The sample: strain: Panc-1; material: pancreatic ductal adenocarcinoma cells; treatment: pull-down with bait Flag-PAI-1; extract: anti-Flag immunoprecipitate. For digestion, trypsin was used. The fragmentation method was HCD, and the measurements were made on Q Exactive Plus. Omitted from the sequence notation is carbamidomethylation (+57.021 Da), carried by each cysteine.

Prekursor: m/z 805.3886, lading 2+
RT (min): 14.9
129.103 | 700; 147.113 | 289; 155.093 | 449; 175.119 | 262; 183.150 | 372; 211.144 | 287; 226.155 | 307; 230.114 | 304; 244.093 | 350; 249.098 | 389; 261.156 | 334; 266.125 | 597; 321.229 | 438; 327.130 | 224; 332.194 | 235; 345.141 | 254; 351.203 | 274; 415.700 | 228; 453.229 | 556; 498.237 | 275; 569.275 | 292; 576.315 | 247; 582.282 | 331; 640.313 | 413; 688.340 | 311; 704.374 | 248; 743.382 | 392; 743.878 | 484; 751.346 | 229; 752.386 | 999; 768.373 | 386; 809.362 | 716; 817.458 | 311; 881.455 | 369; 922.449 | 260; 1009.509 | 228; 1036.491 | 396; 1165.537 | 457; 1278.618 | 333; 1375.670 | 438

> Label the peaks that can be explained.
m/z 147.113: y1 +K
m/z 351.203: y3 +GF
m/z 498.237: y4 +M(ox)
m/z 569.275: y5 +A
m/z 640.313: y6 +A
m/z 768.373: y7 +Q
m/z 881.455: y8 +I
m/z 1009.509: y9 +Q
m/z 244.093: b3 +GGE
m/z 345.141: b4 +T
m/z 129.103: y1-H2O
m/z 576.315: y6-CH4SO
m/z 704.374: y7-CH4SO
m/z 751.346: y7-NH3
m/z 817.458: y8-CH4SO
m/z 327.130: b4-H2O

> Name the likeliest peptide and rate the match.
{"GGETQQQIQAAM(ox)GFK": "99%"}